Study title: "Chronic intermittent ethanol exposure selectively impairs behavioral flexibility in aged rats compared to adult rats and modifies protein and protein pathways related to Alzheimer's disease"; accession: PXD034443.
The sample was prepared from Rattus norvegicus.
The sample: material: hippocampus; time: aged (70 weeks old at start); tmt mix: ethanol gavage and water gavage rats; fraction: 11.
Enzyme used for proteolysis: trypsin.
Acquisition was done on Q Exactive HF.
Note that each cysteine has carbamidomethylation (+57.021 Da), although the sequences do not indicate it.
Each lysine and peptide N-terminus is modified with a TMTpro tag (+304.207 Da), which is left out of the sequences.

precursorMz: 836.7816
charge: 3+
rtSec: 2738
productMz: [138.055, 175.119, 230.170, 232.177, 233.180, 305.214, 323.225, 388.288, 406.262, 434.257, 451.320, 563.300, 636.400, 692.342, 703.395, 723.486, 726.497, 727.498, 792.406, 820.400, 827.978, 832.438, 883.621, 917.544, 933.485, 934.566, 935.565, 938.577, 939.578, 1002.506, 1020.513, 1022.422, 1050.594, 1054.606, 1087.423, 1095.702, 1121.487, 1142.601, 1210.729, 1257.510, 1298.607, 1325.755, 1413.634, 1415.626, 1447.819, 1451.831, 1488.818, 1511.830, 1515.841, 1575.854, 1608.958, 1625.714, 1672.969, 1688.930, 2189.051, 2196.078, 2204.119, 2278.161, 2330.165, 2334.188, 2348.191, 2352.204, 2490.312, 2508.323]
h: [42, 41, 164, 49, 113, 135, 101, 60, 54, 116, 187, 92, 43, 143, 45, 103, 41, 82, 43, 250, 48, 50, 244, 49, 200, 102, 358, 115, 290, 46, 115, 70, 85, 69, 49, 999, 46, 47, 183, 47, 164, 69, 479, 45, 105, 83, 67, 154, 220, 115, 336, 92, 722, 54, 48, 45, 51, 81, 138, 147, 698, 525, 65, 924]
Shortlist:
#1 EEEQLSYDDPDKK, 0.99
Molecular formula: C91[13C]21H177N19[15N]6O38
Calculated monoisotopic mass: 2507.3213 Da
Precursor error: +0.7 ppm
Explained intensity: 45%
Order not shown by the fragments: P10-D11
Explained peaks: 1095.702 = y4, 2508.323 = precursor, 1413.634 = b9, 820.400 = b4, 883.621 = y2, 933.485 = b5, 451.320 = y1, 1210.729 = y5, 1298.607 = b8, 692.342 = b3, 305.214 = tag ion, 434.257 = b1, 1575.854 = y8, 1020.513 = b6, 1625.714 = b11, 563.300 = b2, 1325.755 = y6, 1488.818 = y7, 1688.930 = y9, 406.262 = a1, 1002.506 = b6-H2O, 792.406 = a4